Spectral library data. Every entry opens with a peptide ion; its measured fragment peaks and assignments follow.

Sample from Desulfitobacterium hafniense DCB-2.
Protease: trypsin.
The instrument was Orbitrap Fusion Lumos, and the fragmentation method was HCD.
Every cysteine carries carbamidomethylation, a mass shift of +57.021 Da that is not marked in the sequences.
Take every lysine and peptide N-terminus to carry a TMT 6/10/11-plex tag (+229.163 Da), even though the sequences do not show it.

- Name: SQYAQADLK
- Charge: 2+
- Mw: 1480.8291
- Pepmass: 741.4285
# mz	Abundance	ion
110.072	10
116.072	6
136.077	6	immonium Y
173.151	5
175.120	10
176.161	6
178.253	39
186.155	5
188.161	9
229.168	4
230.172	100	intact tag
230.179	5
232.142	5
247.109	4
289.210	12	a1
315.262	4
317.205	17	b1
334.232	8
339.238	3
367.233	8
376.279	35	y1
417.270	12	a2
427.255	5	b2-H2O
431.103	3
445.265	26	b2
445.301	5
459.316	4
481.269	4
489.365	39	y2
498.291	4
516.339	3
557.880	3
580.335	14	a3
604.392	10	y3
608.331	16	b3
628.369	3
632.251	4
638.414	6
651.372	6	a4
675.429	9	y4
677.387	6
679.367	16	b4
696.392	5
704.759	3
711.407	6
803.487	6	y5
807.427	15	b5
824.479	9
864.174	3
874.527	10	y6
878.468	9	b6
957.472	7
976.464	3	b7-NH3
993.492	35	b7
1037.592	9	y7
1106.572	6	b8
1124.593	5
1141.308	3
1150.826	3
1252.681	4
1307.706	5
1323.720	12
1324.720	12
1327.727	7
//
Reliability: 99%

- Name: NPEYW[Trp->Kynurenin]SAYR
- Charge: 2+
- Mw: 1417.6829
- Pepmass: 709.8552
# mz	Abundance	ion
116.072	6
136.077	57	immonium Y
146.061	15
158.094	15	y1-NH3
163.088	4
173.151	7
174.057	16
175.121	47	y1
175.158	6
176.161	10
178.250	8
178.256	6
181.099	6
186.155	5
188.161	15
191.083	8
199.109	19	internal PE-CO
206.094	12
207.115	7
227.105	38	internal PE
230.172	100	intact tag
243.079	5
275.105	4
278.116	4	internal W[Trp->Kynurenin]S
299.195	8
307.095	5
316.221	35	a1
321.159	17	y2-NH3
338.185	8	y2
344.216	67	b1
354.148	11	internal YW[Trp->Kynurenin]
376.279	4
390.170	15	internal PEY
392.196	6	y3-NH3
407.196	13
409.223	7	y3
423.170	4	internal YW[Trp->Kynurenin]S-H2O
441.181	4	internal YW[Trp->Kynurenin]S
441.270	4	b2
496.256	8	y4
542.318	12	a3
570.314	44	b3
580.245	10	internal PEYW[Trp->Kynurenin]
669.305	31	y5-NH3
678.370	4
686.331	8	y5
705.383	8	a4
733.379	17	b4
750.405	28
849.396	29	y6
923.454	16	b5
978.439	8	y7
992.476	6	b6-H2O
1010.485	11	b6
1057.483	4	y8-H2O
1058.467	5	y8-NH3
1075.492	58	y8
1081.524	5	b7
1172.508	7
1189.535	10
1243.551	7
1260.573	26
1261.573	38
1263.582	17
//
Reliability: 90%